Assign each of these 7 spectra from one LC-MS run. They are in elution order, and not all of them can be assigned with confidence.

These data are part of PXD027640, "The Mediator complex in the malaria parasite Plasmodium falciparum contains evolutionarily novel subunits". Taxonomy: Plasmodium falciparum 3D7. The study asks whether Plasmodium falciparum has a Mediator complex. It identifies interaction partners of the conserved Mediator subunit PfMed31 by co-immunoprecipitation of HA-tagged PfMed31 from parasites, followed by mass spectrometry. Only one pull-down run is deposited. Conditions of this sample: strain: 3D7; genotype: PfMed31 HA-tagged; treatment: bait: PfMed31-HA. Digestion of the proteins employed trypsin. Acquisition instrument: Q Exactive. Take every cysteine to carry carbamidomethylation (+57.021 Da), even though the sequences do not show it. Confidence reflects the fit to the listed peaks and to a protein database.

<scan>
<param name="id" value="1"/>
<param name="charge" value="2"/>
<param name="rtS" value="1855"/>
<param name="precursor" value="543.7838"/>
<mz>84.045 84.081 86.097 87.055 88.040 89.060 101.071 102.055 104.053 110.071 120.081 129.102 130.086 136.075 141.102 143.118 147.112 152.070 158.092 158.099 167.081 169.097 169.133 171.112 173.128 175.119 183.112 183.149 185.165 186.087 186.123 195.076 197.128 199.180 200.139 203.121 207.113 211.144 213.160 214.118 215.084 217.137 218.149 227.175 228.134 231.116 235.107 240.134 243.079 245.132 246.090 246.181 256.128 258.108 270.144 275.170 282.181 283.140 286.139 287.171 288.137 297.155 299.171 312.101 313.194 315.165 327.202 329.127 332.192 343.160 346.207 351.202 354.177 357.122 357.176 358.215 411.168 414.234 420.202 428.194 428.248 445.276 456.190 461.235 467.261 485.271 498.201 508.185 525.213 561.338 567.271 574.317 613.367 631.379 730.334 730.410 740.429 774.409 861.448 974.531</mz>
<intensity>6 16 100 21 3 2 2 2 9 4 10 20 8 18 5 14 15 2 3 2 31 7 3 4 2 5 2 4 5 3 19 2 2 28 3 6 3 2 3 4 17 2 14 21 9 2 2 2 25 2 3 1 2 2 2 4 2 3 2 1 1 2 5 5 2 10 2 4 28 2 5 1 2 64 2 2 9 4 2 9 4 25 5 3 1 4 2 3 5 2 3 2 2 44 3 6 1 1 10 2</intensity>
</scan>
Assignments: [(147.112, "y1"), (218.149, "y2"), (332.192, "y3"), (445.276, "y4"), (631.379, "y6"), (243.079, "b2"), (357.122, "b3"), (456.190, "b4"), (129.102, "y1-H2O"), (130.086, "y1-NH3"), (200.139, "y2-H2O"), (315.165, "y3-NH3"), (428.248, "y4-NH3"), (613.367, "y6-H2O"), (414.234, "y8-NH3²⁺"), (525.213, "b5-H2O"), (84.045, "a1"), (215.084, "a2"), (329.127, "a3"), (428.194, "a4"), (158.092, "NA-CO internal"), (185.165, "VI-CO internal"), (186.087, "NA internal"), (186.123, "NV-CO internal"), (213.160, "VI internal"), (214.118, "NV internal"), (228.134, "IN internal"), (246.090, "MN internal"), (299.171, "INA internal"), (327.202, "VIN internal"), (84.081, "immonium K-NH3"), (86.097, "immonium L/I"), (87.055, "immonium N"), (101.071, "immonium Q"), (104.053, "immonium M")]
Peptide candidates: {"[Gln->pyro-Glu]-QMNVSVINAK": "99%"}
Chemical formula: C46H79N13O15S
Precursor error: -0.8 ppm
Explained intensity: 64%
Taxon: Plasmodium falciparum

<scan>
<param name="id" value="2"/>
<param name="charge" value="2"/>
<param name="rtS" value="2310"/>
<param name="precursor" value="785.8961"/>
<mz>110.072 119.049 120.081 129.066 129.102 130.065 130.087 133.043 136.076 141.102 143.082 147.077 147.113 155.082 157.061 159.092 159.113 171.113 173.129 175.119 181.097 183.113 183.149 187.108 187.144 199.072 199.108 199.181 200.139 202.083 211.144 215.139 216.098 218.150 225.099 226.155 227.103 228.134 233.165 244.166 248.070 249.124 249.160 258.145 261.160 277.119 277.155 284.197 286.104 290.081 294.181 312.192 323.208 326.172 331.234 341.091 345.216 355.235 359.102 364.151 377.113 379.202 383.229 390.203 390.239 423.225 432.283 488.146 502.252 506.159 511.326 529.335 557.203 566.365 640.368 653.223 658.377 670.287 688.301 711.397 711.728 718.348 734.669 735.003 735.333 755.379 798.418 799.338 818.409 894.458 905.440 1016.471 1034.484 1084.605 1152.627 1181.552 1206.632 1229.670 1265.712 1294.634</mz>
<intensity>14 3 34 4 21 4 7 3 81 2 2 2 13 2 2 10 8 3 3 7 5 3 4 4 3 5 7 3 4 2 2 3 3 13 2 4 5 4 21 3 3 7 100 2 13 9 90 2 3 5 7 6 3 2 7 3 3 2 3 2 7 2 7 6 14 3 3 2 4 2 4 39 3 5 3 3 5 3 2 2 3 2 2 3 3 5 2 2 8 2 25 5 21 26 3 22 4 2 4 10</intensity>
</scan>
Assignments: [(147.113, "y1"), (218.150, "y2"), (331.234, "y3"), (432.283, "y4"), (529.335, "y5"), (658.377, "y6"), (818.409, "y7"), (905.440, "y8"), (1034.484, "y9"), (1181.552, "y10"), (1294.634, "y11"), (277.155, "b2"), (390.239, "b3"), (129.102, "y1-H2O"), (130.087, "y1-NH3"), (200.139, "y2-H2O"), (511.326, "y5-H2O"), (640.368, "y6-H2O"), (1016.471, "y9-H2O"), (249.160, "a2"), (171.113, "PT-CO internal"), (181.097, "PT-H2O internal"), (187.144, "TI-CO internal"), (199.108, "PT internal"), (215.139, "TI internal"), (227.103, "EP internal"), (233.165, "LF-CO internal"), (248.070, "SC internal"), (249.124, "FE-CO internal"), (261.160, "LF internal"), (277.119, "FE internal"), (290.081, "CE internal"), (294.181, "PTI-H2O internal"), (312.192, "PTI internal"), (359.102, "ESC-H2O internal"), (364.151, "FES internal"), (377.113, "ESC internal"), (383.229, "PTIA internal"), (390.203, "LFE internal"), (506.159, "ESCE internal"), (120.081, "immonium F"), (133.043, "immonium C(cam)"), (136.076, "immonium Y")]
Peptide candidates: {"LYLFESCEPTIAK": "99%"}
Chemical formula: C72H111N15O22S
Precursor error: +1.8 ppm
Explained intensity: 75%
Taxon: Plasmodium falciparum

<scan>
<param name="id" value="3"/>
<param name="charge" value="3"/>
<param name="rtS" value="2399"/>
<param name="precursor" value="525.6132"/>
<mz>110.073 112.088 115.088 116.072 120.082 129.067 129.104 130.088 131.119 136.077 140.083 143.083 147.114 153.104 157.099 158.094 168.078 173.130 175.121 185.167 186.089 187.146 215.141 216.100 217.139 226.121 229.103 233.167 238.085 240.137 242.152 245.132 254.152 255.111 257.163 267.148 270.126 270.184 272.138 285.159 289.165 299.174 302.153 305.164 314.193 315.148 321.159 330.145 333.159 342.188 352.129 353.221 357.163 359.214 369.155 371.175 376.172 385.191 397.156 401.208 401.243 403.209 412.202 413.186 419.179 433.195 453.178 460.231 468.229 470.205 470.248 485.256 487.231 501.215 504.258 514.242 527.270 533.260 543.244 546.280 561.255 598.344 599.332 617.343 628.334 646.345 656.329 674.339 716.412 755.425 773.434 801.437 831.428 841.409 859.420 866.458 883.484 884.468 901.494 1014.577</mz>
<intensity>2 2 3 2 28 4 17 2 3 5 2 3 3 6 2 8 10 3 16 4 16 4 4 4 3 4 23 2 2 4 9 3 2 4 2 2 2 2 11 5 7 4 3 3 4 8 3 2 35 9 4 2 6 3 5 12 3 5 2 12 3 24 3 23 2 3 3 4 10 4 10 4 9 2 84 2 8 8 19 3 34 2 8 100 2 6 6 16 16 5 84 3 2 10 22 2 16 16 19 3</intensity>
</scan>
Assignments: [(175.121, "y1"), (289.165, "y2"), (403.209, "y3"), (504.258, "y4"), (617.343, "y5"), (716.412, "y6"), (773.434, "y7"), (901.494, "y8"), (1014.577, "y9"), (186.089, "b2"), (333.159, "b3"), (561.255, "b5"), (674.339, "b6"), (859.420, "b8"), (272.138, "y2-NH3"), (487.231, "y4-NH3"), (599.332, "y5-H2O"), (755.425, "y7-H2O"), (883.484, "y8-H2O"), (884.468, "y8-NH3"), (168.078, "b2-H2O"), (315.148, "b3-H2O"), (412.202, "b4-H2O"), (413.186, "b4-NH3"), (543.244, "b5-H2O"), (656.329, "b6-H2O"), (841.409, "b8-H2O"), (158.094, "a2"), (305.164, "a3"), (533.260, "a5"), (646.345, "a6"), (831.428, "a8"), (129.104, "GV-CO internal"), (157.099, "GV internal"), (187.146, "LT-CO internal"), (215.141, "LT internal"), (216.100, "TN internal"), (229.103, "PM internal"), (242.152, "IQ internal"), (245.132, "FP internal"), (270.184, "GVL internal"), (285.159, "QGV internal"), (299.174, "IQG internal"), (302.153, "GFP internal"), (330.145, "TNN internal"), (342.188, "PMI internal"), (376.172, "FPM internal"), (433.195, "GFPM internal"), (470.248, "PMIQ internal"), (527.270, "PMIQG internal"), (112.088, "immonium R-NH3"), (120.082, "immonium F")]
Peptide candidates: {"QGFPMIQGVLTNNR": "90%"}
Chemical formula: C68H111N21O20S
Precursor error: +9.1 ppm
Explained intensity: 82%
Taxon: Plasmodium falciparum

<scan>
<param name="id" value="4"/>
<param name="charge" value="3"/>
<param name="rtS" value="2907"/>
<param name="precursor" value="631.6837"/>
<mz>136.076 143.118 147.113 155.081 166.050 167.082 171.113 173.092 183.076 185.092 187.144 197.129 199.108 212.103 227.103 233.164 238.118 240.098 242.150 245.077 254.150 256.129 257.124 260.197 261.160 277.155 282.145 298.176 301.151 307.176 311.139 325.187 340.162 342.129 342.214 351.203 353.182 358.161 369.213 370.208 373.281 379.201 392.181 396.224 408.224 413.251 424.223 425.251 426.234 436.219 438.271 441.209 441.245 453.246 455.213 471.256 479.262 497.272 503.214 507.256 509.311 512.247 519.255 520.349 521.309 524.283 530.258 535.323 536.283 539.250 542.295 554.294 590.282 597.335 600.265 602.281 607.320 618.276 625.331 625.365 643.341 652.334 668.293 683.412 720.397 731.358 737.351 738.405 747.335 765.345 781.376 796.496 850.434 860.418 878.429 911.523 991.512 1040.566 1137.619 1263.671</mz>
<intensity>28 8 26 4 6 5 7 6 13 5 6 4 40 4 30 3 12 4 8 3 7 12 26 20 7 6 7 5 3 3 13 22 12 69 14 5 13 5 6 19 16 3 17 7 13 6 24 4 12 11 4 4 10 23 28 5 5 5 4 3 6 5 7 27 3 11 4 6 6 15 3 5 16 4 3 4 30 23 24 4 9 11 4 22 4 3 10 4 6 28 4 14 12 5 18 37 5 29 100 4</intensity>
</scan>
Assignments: [(147.113, "y1"), (260.197, "y2"), (373.281, "y3"), (187.144, "y3²⁺"), (520.349, "y4"), (683.412, "y5"), (796.496, "y6"), (911.523, "y7"), (1040.566, "y8"), (1137.619, "y9"), (257.124, "b3"), (370.208, "b4"), (441.245, "b5"), (542.295, "b6"), (643.341, "b7"), (183.076, "b2-NH3"), (240.098, "b3-NH3"), (353.182, "b4-NH3"), (424.223, "b5-NH3"), (524.283, "b6-H2O"), (625.331, "b7-H2O"), (342.214, "a4"), (413.251, "a5"), (143.118, "GI-CO internal"), (155.081, "AT-H2O internal"), (171.113, "GI internal"), (173.092, "AT internal"), (199.108, "PE-CO internal"), (227.103, "PE internal"), (233.164, "FL-CO internal"), (242.150, "GIA internal"), (245.077, "ED internal"), (261.160, "FL internal"), (277.155, "LY internal"), (311.139, "YF internal"), (342.129, "PED internal"), (358.161, "EDL internal"), (392.181, "DLY internal"), (455.213, "IPED internal"), (539.250, "DLYF internal"), (618.276, "PEDLY internal"), (765.345, "PEDLYF internal"), (136.076, "immonium Y")]
Peptide candidates: {"AQGIATTIPEDLYFLIK": "99%"}
Chemical formula: C89H141N19O26
Precursor error: -0.1 ppm
Explained intensity: 66%
Taxon: Plasmodium falciparum

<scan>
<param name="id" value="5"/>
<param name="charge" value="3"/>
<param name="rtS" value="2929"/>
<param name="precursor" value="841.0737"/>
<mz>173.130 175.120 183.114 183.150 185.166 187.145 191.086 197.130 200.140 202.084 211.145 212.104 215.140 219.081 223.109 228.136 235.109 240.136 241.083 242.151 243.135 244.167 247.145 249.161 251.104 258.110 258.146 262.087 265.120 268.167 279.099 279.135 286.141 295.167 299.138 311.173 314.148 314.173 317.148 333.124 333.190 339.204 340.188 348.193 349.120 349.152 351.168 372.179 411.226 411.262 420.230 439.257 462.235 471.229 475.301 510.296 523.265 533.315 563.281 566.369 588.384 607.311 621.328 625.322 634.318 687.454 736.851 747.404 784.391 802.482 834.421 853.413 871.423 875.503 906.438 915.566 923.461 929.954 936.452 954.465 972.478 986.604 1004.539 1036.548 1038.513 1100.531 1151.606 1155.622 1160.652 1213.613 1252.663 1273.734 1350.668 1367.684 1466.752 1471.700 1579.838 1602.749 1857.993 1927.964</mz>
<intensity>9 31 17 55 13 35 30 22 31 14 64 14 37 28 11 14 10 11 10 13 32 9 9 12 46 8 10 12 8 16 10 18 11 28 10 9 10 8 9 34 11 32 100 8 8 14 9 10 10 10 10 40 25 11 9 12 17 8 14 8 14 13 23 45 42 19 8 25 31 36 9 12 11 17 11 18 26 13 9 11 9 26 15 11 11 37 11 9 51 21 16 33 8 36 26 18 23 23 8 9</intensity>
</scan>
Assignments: [(295.167, "y2"), (621.328, "b5"), (784.391, "b6"), (871.423, "b7"), (972.478, "b8"), (1100.531, "b9"), (1213.613, "b10"), (607.311, "b10²⁺"), (1471.700, "b12"), (1602.749, "b13"), (853.413, "b7-H2O"), (954.465, "b8-H2O")]
Peptide candidates: {"KIESYYSTQIEEMPLEVADYL": "90%"}
Chemical formula: C114H173N23O39S
Precursor error: +0.4 ppm
Explained intensity: 12%
Taxon: Plasmodium falciparum
Further peaks fit a co-eluting peptide: SMNIM[Oxidation]NSFLVDTFEKIATEASR/3 at m/z 840.74, with y1 175.120, b2 219.081, b3 333.124, y3 333.190, y4 462.235, y5 563.281, y6 634.318, y7 747.404, y8 875.503, y9 1004.539, y10 1151.606, y11 1252.663, y12 1367.684, y13 1466.752, y14 1579.838

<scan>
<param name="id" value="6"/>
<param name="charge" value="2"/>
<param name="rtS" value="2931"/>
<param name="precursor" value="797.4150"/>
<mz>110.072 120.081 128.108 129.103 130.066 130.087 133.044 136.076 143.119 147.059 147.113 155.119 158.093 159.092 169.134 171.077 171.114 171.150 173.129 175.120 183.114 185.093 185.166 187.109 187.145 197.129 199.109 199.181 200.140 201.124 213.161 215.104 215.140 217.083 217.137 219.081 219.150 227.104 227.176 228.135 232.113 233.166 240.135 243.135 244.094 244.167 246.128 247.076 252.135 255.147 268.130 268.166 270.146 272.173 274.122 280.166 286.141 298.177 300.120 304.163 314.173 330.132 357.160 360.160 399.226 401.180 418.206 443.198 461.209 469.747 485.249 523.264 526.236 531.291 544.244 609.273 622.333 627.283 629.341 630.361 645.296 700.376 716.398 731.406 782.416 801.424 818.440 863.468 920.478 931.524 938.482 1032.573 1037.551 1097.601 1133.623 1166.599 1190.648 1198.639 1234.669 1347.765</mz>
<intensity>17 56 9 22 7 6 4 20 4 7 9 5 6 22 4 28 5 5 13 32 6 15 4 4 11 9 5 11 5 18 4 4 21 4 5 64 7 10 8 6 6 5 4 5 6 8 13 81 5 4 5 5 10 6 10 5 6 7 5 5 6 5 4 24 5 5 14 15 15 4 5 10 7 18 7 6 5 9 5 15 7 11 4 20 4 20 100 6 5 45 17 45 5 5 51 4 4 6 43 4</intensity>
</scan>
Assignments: [(175.120, "y1"), (304.163, "y2"), (418.206, "y3"), (531.291, "y4"), (630.361, "y5"), (731.406, "y6"), (818.440, "y7"), (931.524, "y8"), (1032.573, "y9"), (1133.623, "y10"), (1234.669, "y11"), (1347.765, "y12"), (247.076, "b2"), (360.160, "b3"), (461.209, "b4"), (158.093, "y1-NH3"), (401.180, "y3-NH3"), (443.198, "b4-H2O"), (544.244, "b5-H2O"), (645.296, "b6-H2O"), (219.081, "a2"), (173.129, "IS-CO internal"), (183.114, "IS-H2O internal"), (185.166, "VL-CO internal"), (187.145, "LT-CO internal"), (197.129, "LT-H2O internal"), (200.140, "LN-CO internal"), (201.124, "IS internal"), (213.161, "VL internal"), (215.140, "LT internal"), (228.135, "LN internal"), (244.094, "NE internal")]
Peptide candidates: {"DMLTTTISTVLNER": "99%"}
Chemical formula: C66H116N18O25S
Precursor error: +4.7 ppm
Explained intensity: 56%
Taxon: Plasmodium falciparum

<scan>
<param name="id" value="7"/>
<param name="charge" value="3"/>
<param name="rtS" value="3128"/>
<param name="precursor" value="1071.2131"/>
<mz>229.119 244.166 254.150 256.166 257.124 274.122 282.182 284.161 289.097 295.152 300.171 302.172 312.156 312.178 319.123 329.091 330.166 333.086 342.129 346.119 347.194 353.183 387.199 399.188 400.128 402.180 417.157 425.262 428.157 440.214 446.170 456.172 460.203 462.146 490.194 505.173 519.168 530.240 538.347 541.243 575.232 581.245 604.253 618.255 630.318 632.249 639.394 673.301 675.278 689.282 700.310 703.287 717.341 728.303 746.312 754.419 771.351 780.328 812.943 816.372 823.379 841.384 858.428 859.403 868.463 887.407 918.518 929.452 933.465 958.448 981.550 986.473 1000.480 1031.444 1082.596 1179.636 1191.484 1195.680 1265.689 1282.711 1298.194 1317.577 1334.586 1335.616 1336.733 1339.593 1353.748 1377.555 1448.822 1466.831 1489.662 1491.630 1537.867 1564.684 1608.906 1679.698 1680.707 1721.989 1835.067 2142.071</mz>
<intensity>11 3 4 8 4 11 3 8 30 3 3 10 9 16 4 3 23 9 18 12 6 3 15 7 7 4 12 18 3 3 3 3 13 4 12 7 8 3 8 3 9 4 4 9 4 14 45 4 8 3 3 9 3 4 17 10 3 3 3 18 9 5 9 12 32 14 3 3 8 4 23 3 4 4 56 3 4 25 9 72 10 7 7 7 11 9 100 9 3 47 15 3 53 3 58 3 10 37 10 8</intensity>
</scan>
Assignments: none made
Peptide candidates: no reliable match